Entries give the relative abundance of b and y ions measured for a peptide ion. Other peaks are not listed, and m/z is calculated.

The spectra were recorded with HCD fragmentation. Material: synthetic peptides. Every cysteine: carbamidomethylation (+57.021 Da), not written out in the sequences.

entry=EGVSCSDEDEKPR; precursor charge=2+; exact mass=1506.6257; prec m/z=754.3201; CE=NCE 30
175.119	9 <y1>
187.071	41 <b2>
272.172	62 <y2>
286.140	26 <b3>
373.172	6 <b4>
400.267	27 <y3>
488.223	8 <y8(2+)>
529.309	34 <y4>
533.202	5 <b5>
568.238	33 <y9(2+)>
611.754	100 <y10(2+)>
644.336	23 <y5>
661.288	25 <y11(2+)>
689.799	26 <y12(2+)>
773.379	28 <y6>
888.406	38 <y7>
975.438	87 <y8>
979.331	5 <b9>
1108.374	7 <b10>
1135.468	62 <y9>
1222.500	93 <y10>

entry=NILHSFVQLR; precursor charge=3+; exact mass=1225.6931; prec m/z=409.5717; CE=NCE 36
144.605	1 <y2(2+)>
175.119	67 <y1>
208.634	1 <y3(2+)>
228.134	14 <b2>
288.203	53 <y2>
341.218	2 <b3>
416.262	100 <y3>
443.748	18 <y7(2+)>
478.277	5 <b4>
500.290	1 <y8(2+)>
515.330	33 <y4>
565.309	2 <b5>
662.398	31 <y5>
712.378	2 <b6>
749.430	88 <y6>
886.489	6 <y7>

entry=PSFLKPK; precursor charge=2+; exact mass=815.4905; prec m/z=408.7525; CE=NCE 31
147.113	31 <y1>
185.092	40 <b2>
244.166	57 <y2>
332.160	24 <b3>
372.261	17 <y3>
445.245	7 <b4>
485.345	13 <y4>
573.340	8 <b5>
632.413	45 <y5>
719.445	100 <y6>

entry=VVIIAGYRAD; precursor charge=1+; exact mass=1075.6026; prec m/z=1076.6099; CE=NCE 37
199.144	100 <b2>
312.228	83 <b3>
361.183	7 <y3>
425.312	11 <b4>
496.349	6 <b5>
524.246	3 <y4>
553.371	5 <b6>
581.268	7 <y5>
652.305	7 <y6>
765.389	3 <y7>
872.535	24 <b8>
943.572	5 <b9>

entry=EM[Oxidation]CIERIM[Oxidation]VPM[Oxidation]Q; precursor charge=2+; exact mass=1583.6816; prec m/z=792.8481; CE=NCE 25
147.076	2 <y1>
277.085	3 <b2>
294.112	4 <y2>
391.165	100 <y3>
437.116	1 <b3>
490.233	7 <y4>
548.235	1 <b8(2+)>
550.200	1 <b4>
597.769	2 <b9(2+)>
637.268	2 <y5>
646.296	2 <b10(2+)>
654.809	1 <y10(2+)>
679.243	1 <b5>
719.813	4 <b11(2+)>
750.352	1 <y6>
835.344	2 <b6>
906.454	2 <y7>
948.428	4 <b7>
1035.496	4 <y8>
1095.463	7 <b8>
1194.532	63 <b9>
1291.584	1 <b10>
1308.611	3 <y10>
1438.620	1 <b11>

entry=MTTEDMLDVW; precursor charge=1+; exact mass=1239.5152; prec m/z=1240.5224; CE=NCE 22
578.213	11 <b5>
709.253	16 <b6>
822.337	28 <b7>
937.364	81 <b8>
1008.434	15 <y8>
1036.433	100 <b9>

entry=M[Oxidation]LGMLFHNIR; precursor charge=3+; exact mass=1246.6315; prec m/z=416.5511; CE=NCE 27
175.119	16 <y1>
261.127	7 <b2>
270.156	42 <y4(2+)>
288.203	15 <y2>
318.148	18 <b3>
343.690	43 <y5(2+)>
400.232	43 <y6(2+)>
402.246	67 <y3>
465.753	11 <y7(2+)>
494.263	64 <y8(2+)>
539.305	100 <y4>
550.805	21 <y9(2+)>
686.373	78 <y5>
799.457	39 <y6>
987.519	2 <y8>

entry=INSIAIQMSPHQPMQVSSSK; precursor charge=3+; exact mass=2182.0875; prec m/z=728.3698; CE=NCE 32
147.113	12 <y1>
228.134	55 <b2>
234.145	15 <y2>
315.166	60 <b3>
321.177	14 <y3>
408.209	36 <y4>
499.287	7 <b5>
507.277	14 <y5>
564.777	15 <y10(2+)>
613.303	20 <y11(2+)>
635.336	8 <y6>
656.819	8 <y12(2+)>
722.340	15 <y13(2+)>
766.376	7 <y7>
786.369	10 <y14(2+)>
842.911	31 <y15(2+)>
863.429	100 <y8>
878.429	47 <y16(2+)>
934.971	11 <y17(2+)>
978.487	23 <y18(2+)>
991.488	15 <y9>
1035.509	8 <y19(2+)>
1128.547	15 <y10>
1225.599	49 <y11>
1312.631	19 <y12>
1443.672	20 <y13>
1571.730	5 <y14>
1755.852	3 <y16>

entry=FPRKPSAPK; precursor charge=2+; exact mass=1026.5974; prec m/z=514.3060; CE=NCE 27
147.113	3 <y1>
244.166	79 <y2>
315.203	6 <y3>
392.727	6 <b7(2+)>
440.772	11 <y8(2+)>
441.253	19 <b8(2+)>
499.287	7 <y5>
529.325	5 <b4>
627.382	4 <y6>
713.409	3 <b6>
784.446	100 <b7>